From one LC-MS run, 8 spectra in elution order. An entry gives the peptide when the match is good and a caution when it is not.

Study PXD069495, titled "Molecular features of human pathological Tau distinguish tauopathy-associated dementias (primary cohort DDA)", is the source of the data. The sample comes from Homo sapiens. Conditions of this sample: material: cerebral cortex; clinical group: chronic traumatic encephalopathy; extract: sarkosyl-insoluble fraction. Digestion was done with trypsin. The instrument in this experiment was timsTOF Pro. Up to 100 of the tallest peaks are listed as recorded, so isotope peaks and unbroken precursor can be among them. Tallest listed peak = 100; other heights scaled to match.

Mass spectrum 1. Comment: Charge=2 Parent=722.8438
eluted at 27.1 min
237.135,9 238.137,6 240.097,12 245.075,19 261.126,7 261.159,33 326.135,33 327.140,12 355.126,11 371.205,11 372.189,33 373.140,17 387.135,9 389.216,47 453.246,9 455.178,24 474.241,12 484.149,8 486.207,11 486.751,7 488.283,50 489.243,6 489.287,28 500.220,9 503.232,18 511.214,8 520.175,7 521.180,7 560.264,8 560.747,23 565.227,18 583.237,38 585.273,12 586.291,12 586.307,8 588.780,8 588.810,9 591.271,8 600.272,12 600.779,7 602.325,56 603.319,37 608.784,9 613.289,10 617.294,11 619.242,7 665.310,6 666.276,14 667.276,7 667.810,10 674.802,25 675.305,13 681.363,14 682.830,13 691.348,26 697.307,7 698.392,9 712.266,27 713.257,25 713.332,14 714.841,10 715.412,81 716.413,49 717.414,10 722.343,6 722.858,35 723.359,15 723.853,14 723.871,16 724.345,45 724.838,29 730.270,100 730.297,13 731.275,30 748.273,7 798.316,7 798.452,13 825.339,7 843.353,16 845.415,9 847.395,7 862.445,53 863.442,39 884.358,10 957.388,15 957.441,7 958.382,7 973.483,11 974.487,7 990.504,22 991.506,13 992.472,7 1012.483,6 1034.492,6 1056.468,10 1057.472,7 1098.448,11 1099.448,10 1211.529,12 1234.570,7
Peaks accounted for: 245.075 int. DE, 261.126 int. M[+15.9949]L, 261.159 y2, 326.135 b3, 327.140 b3 isotope, 371.205 y3-H2O, 372.189 y3-NH3, 389.216 y3, 455.178 b4, 474.241 int. M[+15.9949]LNV, 488.283 y4, 489.287 y4 isotope, 503.232 int. QM[+15.9949]LN, 565.227 b5-H2O, 583.237 b5, 602.325 y5, 608.784 y10-H2O 2+, 666.276 b6-CH4SO, 667.276 b6-CH4SO isotope, 698.392 y6-NH3, 712.266 b6-H2O, 715.412 y6, 716.413 y6 isotope, 717.414 y6 2nd isotope, 730.270 b6, 731.275 b6 isotope, 798.452 y7-CH4SO, 825.339 b7-H2O, 843.353 b7, 845.415 y7-NH3, 862.445 y7, 863.442 y7 isotope, 957.388 b8, 973.483 y8-NH3, 974.487 y8-NH3 isotope, 990.504 y8, 991.506 y8 isotope, 992.472 b9-CH4SO, 1056.468 b9, 1057.472 b9 isotope, 1234.570 y10
Candidate peptides:
1) [-18.0106]-EVDEQM[+15.9949]LNVQNK 75%

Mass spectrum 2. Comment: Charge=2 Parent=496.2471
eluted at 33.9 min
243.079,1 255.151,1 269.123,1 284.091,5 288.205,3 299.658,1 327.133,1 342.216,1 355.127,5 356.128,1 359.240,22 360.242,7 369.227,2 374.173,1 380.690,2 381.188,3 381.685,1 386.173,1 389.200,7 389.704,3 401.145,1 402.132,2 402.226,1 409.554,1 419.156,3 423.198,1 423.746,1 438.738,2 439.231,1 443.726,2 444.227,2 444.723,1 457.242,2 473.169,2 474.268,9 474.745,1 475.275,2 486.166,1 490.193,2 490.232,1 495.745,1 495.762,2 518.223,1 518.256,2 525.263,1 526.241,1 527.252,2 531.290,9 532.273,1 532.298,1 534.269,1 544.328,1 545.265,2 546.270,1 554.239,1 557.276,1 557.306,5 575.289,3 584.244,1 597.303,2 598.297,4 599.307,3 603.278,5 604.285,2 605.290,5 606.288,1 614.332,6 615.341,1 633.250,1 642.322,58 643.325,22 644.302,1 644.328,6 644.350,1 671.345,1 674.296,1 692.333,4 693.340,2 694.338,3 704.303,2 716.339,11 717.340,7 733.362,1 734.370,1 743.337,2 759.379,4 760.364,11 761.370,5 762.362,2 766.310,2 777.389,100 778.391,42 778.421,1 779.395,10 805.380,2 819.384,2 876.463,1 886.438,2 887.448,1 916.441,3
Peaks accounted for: 288.205 y2, 327.133 int. T[-18.0106]GDA, 342.216 y3-NH3, 359.240 y3, 360.242 y3 isotope, 380.690 y7-NH3 2+, 389.200 y7 2+, 389.704 y7 2+ isotope, 419.156 int. YT[-18.0106]GD, 438.738 y8 2+, 457.242 y4-NH3, 474.268 y4, 475.275 y4 isotope, 490.232 a5, 518.223 b5, 531.290 y5, 532.298 y5 isotope, 597.303 y6-NH3, 614.332 y6, 615.341 y6 isotope, 633.250 b6, 704.303 b7, 759.379 y7-H2O, 760.364 y7-NH3, 761.370 y7-NH3 isotope, 777.389 y7, 778.391 y7 isotope, 779.395 y7 2nd isotope, 876.463 y8
Candidate peptides:
1) DVYT[-18.0106]GDALR 90%
Chemical formula: C43H66N12O15
Calculated mass: 990.4771 Da
Precursor mass error: +2.6 ppm
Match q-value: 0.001
Organism: Homo sapiens

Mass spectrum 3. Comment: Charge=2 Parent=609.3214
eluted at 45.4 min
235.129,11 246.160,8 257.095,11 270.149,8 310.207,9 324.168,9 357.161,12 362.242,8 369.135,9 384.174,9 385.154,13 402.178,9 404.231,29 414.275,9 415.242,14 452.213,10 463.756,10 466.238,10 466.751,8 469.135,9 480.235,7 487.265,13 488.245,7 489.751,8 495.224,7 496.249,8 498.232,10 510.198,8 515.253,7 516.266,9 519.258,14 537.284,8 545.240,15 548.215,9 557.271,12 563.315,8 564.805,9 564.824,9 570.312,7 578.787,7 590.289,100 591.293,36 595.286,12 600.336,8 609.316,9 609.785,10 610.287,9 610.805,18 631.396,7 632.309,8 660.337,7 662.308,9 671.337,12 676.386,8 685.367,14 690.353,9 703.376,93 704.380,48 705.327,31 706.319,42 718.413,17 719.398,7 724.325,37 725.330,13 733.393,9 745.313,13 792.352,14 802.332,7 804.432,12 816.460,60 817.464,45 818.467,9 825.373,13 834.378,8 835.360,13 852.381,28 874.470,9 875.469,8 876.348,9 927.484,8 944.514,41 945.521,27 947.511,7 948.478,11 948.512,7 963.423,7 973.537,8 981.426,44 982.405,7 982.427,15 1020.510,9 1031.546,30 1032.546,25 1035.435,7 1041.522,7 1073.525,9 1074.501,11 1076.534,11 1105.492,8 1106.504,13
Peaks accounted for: 246.160 y2, 384.174 b3-H2O, 385.154 b3-NH3, 402.178 b3, 404.231 y4, 463.756 y9-H2O 2+, 487.265 a4, 498.232 b4-NH3, 515.253 b4, 519.258 y5, 590.289 y6, 591.293 y6 isotope, 609.316 precursor 2+, 685.367 y7-H2O, 703.376 y7, 704.380 y7 isotope, 816.460 y8, 817.464 y8 isotope, 818.467 y8 2nd isotope, 927.484 y9-NH3, 944.514 y9, 945.521 y9 isotope, 1031.546 y10, 1032.546 y10 isotope
Candidate peptides:
1) WSQLLAN[+0.9840]SAAR 99%
Chemical formula: C53H84N16O17
Calculated mass: 1216.6200 Da
Precursor mass error: +6.7 ppm
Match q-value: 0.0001
Organism: Homo sapiens

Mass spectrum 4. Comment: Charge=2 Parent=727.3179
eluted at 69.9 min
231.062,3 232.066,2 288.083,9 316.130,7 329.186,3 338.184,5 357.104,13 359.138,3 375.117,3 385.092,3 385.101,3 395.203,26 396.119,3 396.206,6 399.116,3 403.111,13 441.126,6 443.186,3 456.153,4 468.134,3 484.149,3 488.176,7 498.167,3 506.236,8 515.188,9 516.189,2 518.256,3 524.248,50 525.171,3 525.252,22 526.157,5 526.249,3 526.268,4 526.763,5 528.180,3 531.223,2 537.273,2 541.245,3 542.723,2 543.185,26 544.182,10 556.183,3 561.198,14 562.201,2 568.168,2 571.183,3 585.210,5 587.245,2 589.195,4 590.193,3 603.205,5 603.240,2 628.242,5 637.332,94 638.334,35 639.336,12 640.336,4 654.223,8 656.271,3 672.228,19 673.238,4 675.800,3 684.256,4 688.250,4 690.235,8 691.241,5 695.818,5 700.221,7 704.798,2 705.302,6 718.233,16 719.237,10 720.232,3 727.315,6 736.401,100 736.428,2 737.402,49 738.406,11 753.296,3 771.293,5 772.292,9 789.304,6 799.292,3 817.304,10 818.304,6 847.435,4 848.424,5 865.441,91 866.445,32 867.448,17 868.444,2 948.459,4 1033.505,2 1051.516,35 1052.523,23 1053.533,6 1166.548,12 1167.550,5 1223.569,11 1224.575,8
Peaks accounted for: 231.062 b2, 288.083 b3, 316.130 int. WE, 338.184 y2, 359.138 int. GS[+27.9949]W, 375.117 a4, 385.101 b4-H2O, 395.203 y3, 396.206 y3 isotope, 403.111 b4, 488.176 int. GS[+27.9949]WE, 506.236 y4-H2O, 524.248 y4, 525.252 y4 isotope, 526.268 y8 2+, 561.198 a5, 562.201 a5 isotope, 571.183 b5-H2O, 589.195 b5, 637.332 y5, 638.334 y5 isotope, 639.336 y5 2nd isotope, 640.336 y5 3rd isotope, 690.235 a6, 691.241 a6 isotope, 700.221 b6-H2O, 718.233 b6, 719.237 b6 isotope, 727.315 precursor 2+, 736.401 y6, 737.402 y6 isotope, 738.406 y6 2nd isotope, 789.304 a7, 799.292 b7-H2O, 817.304 b7, 818.304 b7 isotope, 847.435 y7-H2O, 848.424 y7-NH3, 865.441 y7, 866.445 y7 isotope, 867.448 y7 2nd isotope, 868.444 y7 3rd isotope, 1033.505 y8-H2O, 1051.516 y8, 1052.523 y8 isotope, 1053.533 y8 2nd isotope, 1166.548 y9, 1167.550 y9 isotope, 1223.569 y10, 1224.575 y10 isotope
Candidate peptides:
1) DDGS[+27.9949]WEVIEGYR 90%
Chemical formula: C63H88N16O24
Calculated mass: 1452.6157 Da
Precursor mass error: +3.8 ppm
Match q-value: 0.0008

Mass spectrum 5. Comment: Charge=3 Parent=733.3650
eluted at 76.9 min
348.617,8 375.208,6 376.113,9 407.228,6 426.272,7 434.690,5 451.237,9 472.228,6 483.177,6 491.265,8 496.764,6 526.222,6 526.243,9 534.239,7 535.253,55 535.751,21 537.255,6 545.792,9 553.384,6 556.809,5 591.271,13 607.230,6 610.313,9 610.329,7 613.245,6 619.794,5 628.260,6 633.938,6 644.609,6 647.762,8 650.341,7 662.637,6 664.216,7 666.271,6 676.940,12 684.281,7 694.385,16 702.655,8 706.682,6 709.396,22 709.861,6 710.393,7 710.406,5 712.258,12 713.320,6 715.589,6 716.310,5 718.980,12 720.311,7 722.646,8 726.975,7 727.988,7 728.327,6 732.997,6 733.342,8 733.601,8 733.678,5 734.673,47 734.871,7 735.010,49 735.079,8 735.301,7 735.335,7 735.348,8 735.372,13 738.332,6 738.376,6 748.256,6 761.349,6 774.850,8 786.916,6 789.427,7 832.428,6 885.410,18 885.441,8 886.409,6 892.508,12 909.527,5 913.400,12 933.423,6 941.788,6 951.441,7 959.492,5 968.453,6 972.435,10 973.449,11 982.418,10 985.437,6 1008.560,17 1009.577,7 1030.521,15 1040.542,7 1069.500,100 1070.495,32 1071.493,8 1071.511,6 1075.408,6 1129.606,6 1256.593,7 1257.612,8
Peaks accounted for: 434.690 y7-NH3 2+, 526.243 y9-H2O 2+, 535.253 y9 2+, 535.751 y9 2+ isotope, 591.271 y5, 619.794 y11-NH3 2+, 713.320 b6-H2O, 738.332 y6, 885.410 y7, 886.409 y7 isotope, 972.435 y8, 1030.521 b9, 1069.500 y9, 1070.495 y9 isotope, 1071.493 y9 2nd isotope, 1129.606 b10
Candidate peptides:
1) KP[+15.9949]VTDC[+71.0371]VISVPSFFTDAER 30%

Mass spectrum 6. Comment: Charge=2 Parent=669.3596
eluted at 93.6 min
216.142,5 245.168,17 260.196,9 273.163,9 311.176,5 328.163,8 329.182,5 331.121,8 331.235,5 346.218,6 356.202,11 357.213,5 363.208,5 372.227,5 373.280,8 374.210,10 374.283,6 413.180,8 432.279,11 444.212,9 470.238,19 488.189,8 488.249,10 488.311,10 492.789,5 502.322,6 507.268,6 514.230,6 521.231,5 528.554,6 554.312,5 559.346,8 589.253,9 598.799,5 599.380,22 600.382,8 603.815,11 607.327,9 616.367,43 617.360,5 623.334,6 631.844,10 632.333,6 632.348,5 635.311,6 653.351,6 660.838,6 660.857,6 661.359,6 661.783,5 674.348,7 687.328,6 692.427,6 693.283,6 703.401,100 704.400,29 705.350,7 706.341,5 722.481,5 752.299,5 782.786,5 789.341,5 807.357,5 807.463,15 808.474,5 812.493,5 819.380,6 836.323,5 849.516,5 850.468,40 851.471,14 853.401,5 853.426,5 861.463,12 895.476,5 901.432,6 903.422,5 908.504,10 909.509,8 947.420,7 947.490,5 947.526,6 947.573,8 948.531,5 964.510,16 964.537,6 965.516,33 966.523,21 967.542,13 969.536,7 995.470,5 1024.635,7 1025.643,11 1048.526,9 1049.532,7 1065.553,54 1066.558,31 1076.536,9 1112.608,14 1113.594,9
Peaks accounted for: 260.196 y2, 346.218 a3, 356.202 b3-H2O, 373.280 y3, 374.210 b3, 470.238 b4-H2O, 488.249 b4, 488.311 y4, 559.346 y5, 607.327 a5, 616.367 y6, 635.311 b5, 660.838 precursor-NH3 2+, 703.401 y7, 704.400 y7 isotope, 850.468 y8, 851.471 y8 isotope, 947.420 b9-H2O, 947.490 y9-NH3, 964.510 y9
Candidate peptides:
1) [+26.0157]-LFSNFSGADLLK 90%
Calculated mass: 1336.7027 Da
Precursor mass error: +1.5 ppm
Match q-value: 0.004
Organism: Homo sapiens

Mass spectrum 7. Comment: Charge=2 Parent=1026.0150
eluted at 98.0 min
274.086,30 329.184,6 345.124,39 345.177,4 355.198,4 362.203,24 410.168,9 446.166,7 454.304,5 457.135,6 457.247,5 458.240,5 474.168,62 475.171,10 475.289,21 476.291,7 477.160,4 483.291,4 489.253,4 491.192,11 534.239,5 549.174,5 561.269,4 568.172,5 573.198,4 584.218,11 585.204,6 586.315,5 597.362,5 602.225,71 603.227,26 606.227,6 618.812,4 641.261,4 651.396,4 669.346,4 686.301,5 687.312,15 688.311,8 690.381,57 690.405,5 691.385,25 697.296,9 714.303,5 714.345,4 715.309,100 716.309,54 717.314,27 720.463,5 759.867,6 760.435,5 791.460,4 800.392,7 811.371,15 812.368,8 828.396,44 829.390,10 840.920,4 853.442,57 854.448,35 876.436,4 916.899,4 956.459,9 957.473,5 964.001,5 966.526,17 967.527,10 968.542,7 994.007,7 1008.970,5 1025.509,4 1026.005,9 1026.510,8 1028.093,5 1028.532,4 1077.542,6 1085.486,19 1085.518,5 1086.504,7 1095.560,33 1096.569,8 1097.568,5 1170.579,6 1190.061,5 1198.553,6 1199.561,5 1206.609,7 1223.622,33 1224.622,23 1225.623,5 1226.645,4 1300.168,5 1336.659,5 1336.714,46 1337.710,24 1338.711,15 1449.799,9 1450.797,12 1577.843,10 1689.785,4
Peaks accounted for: 274.086 b2, 329.184 int. SQI, 345.124 b3, 345.177 y3-NH3, 362.203 y3, 457.135 b4-NH3, 474.168 b4, 475.171 b4 isotope, 475.289 y4, 476.291 y4 isotope, 483.291 int. QIIQ, 584.218 b5-H2O, 585.204 b5-NH3, 586.315 y5-NH3, 602.225 b5, 603.227 b5 isotope, 687.312 a6, 688.311 a6 isotope, 690.381 y6, 691.385 y6 isotope, 697.296 b6-H2O, 715.309 b6, 716.309 b6 isotope, 717.314 b6 2nd isotope, 811.371 b7-NH3, 812.368 b7-NH3 isotope, 828.396 b7, 853.442 y7, 854.448 y7 isotope, 956.459 b8, 966.526 y8, 967.527 y8 isotope, 1026.005 precursor 2+, 1026.510 precursor 2+ isotope, 1085.486 b9, 1095.560 y9, 1096.569 y9 isotope, 1097.568 y9 2nd isotope, 1206.609 y10-NH3, 1223.622 y10, 1224.622 y10 isotope, 1225.623 y10 2nd isotope, 1336.714 y11, 1337.710 y11 isotope, 1338.711 y11 2nd isotope, 1449.799 y12, 1450.797 y12 isotope, 1577.843 y13
Candidate peptides:
1) [+27.9949]-NMAEQIIQEIYSQIQSK 90%
Chemical formula: C88H143N23O31S
Calculated mass: 2050.0041 Da
Precursor mass error: +5.5 ppm
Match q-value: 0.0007
Organism: Homo sapiens

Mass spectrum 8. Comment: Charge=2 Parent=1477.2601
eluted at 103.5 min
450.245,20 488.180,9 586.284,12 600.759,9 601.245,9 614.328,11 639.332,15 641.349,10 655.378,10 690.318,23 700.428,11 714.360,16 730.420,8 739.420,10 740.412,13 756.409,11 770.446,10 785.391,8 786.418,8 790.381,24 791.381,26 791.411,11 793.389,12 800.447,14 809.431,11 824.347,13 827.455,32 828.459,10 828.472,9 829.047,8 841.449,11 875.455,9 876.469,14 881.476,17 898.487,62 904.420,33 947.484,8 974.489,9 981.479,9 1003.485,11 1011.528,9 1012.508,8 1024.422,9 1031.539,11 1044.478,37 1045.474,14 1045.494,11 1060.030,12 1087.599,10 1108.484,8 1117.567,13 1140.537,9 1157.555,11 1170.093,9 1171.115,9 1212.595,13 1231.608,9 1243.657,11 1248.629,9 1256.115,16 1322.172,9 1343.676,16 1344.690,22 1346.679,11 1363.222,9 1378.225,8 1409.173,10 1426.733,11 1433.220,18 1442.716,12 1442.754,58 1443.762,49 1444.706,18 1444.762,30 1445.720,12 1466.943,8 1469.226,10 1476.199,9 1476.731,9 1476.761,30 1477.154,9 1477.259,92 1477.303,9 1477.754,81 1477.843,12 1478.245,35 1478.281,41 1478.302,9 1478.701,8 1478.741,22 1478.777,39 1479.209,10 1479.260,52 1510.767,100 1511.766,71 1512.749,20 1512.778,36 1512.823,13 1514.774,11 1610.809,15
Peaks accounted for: 450.245 y3, 639.332 b6-H2O, 756.409 b7, 790.381 y6, 791.381 y6 isotope, 809.431 b8-H2O, 827.455 b8, 828.459 b8 isotope, 898.487 b9, 904.420 y7, 1011.528 b10-H2O, 1212.595 b12-H2O, 1343.676 b13, 1344.690 b13 isotope, 1442.754 b14, 1443.762 b14 isotope, 1444.762 b14 2nd isotope, 1476.761 precursor 2+, 1477.259 precursor 2+ isotope, 1477.754 precursor 2+ 2nd isotope, 1478.245 precursor 2+ 3rd isotope, 1510.767 y13, 1511.766 y13 isotope, 1512.778 y13 2nd isotope
Candidate peptides:
1) EAIETIVAAMSNLVPPVELANPENQFR as its M+1 isotope 85%
Chemical formula: C130H210N34O42S
Calculated mass: 2951.5063 Da
Organism: Homo sapiens